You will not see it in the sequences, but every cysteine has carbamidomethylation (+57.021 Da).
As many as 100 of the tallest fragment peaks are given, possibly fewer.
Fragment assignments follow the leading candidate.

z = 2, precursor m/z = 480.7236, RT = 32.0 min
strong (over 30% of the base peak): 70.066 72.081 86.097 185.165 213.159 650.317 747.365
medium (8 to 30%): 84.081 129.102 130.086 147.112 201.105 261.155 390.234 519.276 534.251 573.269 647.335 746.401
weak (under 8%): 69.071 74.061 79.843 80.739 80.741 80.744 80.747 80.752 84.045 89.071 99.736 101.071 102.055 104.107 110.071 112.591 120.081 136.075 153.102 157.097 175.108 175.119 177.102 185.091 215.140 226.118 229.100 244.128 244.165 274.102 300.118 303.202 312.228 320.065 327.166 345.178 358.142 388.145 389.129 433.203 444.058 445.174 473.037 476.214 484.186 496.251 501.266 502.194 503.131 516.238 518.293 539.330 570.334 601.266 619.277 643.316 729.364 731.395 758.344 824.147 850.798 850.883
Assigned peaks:
y1	175.119
y4	496.251
y5	643.316
y6	758.344
b2-H2O	185.091
b3-H2O	300.118
a1	74.061
a2	175.108
Imm-F	120.081
Imm-Y	136.075
Call: TTDFGYTR (probable)
Modified residues: none
Precursor error: -2.3 ppm
Explained intensity: 5%
Cleavages seen: 4 of 7
Protein: Purple acid phosphatase (A0A3Q0KN95)
Measured neutral mass: 959.433 Da
Likely co-fragmented peptide: VIVITGDNK/2 at m/z 479.78, with y1 147.112, b2 213.159, y2 261.155, b3 312.228, y4 433.203, y5 534.251, y6 647.335, y7 746.401

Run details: Sample species: Schistosoma mansoni. Recorded for this sample: material: esophageal fragment of adult worm; time: adult, 45 days after mouse infection. The proteins underwent trypsin digestion. Mass spectrometer used: Q Exactive HF.